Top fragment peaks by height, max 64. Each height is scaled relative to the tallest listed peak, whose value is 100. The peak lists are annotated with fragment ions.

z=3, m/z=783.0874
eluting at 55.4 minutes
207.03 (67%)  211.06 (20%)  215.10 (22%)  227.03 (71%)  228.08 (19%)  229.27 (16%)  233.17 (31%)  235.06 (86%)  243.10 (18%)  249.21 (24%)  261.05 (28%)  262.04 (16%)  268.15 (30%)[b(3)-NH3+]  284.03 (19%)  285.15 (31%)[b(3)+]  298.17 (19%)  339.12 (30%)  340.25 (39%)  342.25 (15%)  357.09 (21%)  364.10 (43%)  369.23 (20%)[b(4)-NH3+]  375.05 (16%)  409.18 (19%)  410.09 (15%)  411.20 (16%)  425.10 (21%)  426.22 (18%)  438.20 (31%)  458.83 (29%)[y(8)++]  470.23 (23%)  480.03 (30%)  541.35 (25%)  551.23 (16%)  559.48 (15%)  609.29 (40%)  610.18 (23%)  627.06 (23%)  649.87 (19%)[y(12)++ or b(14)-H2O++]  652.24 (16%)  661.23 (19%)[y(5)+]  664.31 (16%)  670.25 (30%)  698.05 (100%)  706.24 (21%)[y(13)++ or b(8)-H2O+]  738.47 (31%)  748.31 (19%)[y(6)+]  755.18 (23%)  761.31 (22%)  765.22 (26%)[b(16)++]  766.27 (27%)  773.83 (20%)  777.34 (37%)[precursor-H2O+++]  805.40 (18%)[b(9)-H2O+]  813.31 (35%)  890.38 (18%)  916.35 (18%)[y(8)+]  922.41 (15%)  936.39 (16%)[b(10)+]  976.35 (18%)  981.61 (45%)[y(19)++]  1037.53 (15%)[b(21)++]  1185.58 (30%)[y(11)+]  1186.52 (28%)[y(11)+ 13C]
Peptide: QGVTPGLAVILIGD[Dehydrated]DPASHSYVR
Match confidence: very low
Alternative assignments: QGVTPGLAVILIGDD[Dehydrated]PASHSYVR (very low)

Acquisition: The sample originates from Bacillus subtilis subsp. subtilis NCIB 3610 = ATCC 6051 = DSM 10. The sample: strain: NCIB 3610; material: pellicle biofilm cells; time: 28 h. The protease here was trypsin. Acquired with HCD fragmentation. MS2 resolution: low (0.5 m/z tolerance).